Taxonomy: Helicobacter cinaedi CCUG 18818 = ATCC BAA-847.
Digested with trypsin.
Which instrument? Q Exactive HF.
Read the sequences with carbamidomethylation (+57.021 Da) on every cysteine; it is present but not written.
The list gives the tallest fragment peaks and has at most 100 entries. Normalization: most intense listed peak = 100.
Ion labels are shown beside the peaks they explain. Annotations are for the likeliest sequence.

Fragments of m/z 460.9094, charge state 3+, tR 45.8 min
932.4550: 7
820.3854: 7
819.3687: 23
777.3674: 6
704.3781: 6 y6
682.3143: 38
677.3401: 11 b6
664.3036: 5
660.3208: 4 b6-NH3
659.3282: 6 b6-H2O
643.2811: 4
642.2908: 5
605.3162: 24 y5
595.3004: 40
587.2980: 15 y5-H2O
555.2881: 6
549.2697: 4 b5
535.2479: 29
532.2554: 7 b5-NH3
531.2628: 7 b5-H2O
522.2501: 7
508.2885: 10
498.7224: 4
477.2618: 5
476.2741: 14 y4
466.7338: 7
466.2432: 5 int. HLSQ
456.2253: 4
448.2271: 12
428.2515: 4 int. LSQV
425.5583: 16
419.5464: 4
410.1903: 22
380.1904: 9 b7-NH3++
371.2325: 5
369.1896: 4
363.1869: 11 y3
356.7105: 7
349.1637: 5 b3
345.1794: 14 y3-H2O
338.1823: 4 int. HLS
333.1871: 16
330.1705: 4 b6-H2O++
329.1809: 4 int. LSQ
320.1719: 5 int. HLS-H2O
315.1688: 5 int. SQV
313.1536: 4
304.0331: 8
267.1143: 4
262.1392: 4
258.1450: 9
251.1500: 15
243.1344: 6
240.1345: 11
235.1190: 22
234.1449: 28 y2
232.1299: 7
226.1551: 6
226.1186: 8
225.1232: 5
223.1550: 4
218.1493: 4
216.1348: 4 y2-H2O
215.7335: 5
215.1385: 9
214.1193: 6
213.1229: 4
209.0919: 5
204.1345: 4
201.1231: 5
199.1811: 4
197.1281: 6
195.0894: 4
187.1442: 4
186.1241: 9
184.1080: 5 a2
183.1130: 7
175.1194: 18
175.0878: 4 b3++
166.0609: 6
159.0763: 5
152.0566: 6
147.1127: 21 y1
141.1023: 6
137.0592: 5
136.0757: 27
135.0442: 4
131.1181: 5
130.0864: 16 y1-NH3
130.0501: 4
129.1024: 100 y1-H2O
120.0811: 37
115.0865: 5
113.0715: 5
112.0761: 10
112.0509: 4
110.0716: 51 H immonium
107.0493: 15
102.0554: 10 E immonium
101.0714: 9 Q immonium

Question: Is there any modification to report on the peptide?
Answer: No, none to report.

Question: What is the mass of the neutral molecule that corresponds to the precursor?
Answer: Multiplying (m/z − 1.00728) by 3 gives a neutral mass of 1379.706 Da.

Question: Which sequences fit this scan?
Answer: NPHLSQVEIESK - high

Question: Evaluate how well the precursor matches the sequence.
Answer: Theory gives m/z 460.9088; the error is then +1.4 ppm.

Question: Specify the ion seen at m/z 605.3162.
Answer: Assignment for m/z 605.3162: y5, i.e. the last 5 residues (EIESK), charge 1+.